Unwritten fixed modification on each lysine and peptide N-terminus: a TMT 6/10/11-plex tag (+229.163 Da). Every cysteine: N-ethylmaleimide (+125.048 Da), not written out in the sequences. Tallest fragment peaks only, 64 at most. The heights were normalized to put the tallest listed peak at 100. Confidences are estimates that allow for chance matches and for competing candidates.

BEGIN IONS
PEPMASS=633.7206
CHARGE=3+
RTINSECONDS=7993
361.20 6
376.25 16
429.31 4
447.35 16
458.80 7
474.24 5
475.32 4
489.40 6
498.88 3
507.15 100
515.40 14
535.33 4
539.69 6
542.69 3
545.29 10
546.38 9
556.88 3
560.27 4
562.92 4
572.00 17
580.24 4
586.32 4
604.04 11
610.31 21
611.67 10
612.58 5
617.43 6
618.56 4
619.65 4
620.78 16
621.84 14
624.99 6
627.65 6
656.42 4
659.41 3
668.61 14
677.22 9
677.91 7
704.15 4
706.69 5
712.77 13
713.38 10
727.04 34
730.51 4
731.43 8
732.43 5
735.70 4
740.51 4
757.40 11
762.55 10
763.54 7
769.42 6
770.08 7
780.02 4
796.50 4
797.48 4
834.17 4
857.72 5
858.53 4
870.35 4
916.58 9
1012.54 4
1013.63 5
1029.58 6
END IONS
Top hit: TVLIMELIN[Ammonia-loss]NVAK
Confidence: 50%
Lower-ranked matches: TVLIMELINN[Ammonia-loss]VAK (prob. 25%)
Neutral mass: 1898.140 Da
Matched peaks (top candidate): 376.25 [y1], 447.35 [y2], 546.38 [y3], 757.40 [y5], 556.88 [y8(2+)], 656.42 [b4], 916.58 [b6], 458.80 [b6(2+)], 1029.58 [b7], 572.00 [b8(2+)], 620.78 [b9(2+)], 677.22 [b10(2+)], 727.04 [b11(2+)], 762.55 [b12(2+)], 429.31 [y2-H2O], 668.61 [b10-H2O(2+)], 515.40 [a3 or b7(2+)]

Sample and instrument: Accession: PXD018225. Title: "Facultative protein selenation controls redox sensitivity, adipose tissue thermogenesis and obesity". The sample originates from Mus musculus. Enzymatic digestion was performed using trypsin. Instrument and fragmentation method: LTQ Orbitrap Velos, CID. Fragment masses are of low resolution, good to about 0.5 m/z.